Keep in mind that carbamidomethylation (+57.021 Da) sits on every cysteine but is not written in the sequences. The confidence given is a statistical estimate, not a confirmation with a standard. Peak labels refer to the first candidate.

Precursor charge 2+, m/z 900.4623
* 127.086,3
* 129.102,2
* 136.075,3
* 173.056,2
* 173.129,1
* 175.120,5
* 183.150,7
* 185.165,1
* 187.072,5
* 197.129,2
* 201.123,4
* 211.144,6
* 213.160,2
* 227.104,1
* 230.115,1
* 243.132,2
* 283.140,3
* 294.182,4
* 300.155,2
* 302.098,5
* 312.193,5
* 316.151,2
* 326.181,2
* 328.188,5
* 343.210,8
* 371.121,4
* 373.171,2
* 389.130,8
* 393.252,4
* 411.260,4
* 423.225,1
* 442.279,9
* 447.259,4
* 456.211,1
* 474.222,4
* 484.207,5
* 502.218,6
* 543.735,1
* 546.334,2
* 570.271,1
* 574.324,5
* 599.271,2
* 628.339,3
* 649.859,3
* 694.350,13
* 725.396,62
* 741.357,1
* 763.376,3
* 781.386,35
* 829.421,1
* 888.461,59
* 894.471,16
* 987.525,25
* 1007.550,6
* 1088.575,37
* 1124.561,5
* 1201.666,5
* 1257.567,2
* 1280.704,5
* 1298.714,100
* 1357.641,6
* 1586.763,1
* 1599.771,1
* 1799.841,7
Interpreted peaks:
m/z 136.075: imm Y
m/z 173.056: int(DG)
m/z 173.129: a2
m/z 175.120: y1
m/z 183.150: int(PL-CO)
m/z 187.072: int(GE)
m/z 197.129: int(VP)
m/z 201.123: b2
m/z 211.144: int(PL)
m/z 227.104: int(EP)
m/z 294.182: int(PLT-H2O)
m/z 302.098: int(DGE)
m/z 312.193: int(PLT)
m/z 316.151: b3
m/z 326.181: y3-NH3
m/z 343.210: y3
m/z 373.171: b4
m/z 389.130: int(SDGE)
m/z 411.260: int(PLTV)
m/z 442.279: y4
m/z 474.222: a5
m/z 484.207: b5-H2O
m/z 502.218: b5
m/z 574.324: int(PLTVY)
m/z 599.271: b6
m/z 628.339: y6
m/z 649.859: y12^2
m/z 694.350: b7-H2O
m/z 725.396: y7
m/z 888.461: y8
m/z 894.471: b9-H2O
m/z 987.525: y9
m/z 1088.575: y10
m/z 1201.666: y11
m/z 1280.704: y12-H2O
m/z 1298.714: y12
Best candidate: LSDGEPLTVYPGEVPAR, 99%
PTMs: none
Calculated mass: 1798.9101 Da
Precursor mass error: -0.0 ppm
Bond coverage: 13 of 16
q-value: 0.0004

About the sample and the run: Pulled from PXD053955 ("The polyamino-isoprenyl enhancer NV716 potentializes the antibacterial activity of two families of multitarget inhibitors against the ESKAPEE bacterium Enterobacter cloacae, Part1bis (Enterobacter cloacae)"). In terms of species, the sample is from Enterobacter cloacae. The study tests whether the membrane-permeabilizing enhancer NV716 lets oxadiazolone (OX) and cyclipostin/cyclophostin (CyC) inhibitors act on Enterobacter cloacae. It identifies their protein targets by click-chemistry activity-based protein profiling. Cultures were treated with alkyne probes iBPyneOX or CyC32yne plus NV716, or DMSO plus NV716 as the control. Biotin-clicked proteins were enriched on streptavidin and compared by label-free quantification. Sample conditions: strain: ATCC 23355; material: cell lysate; extract: streptavidin enrichment of click-labelled proteins. Protease for the digest: trypsin. Instrument | Q Exactive Plus. Where isotope peaks gave a fragment's charge, it was converted to its singly charged m/z.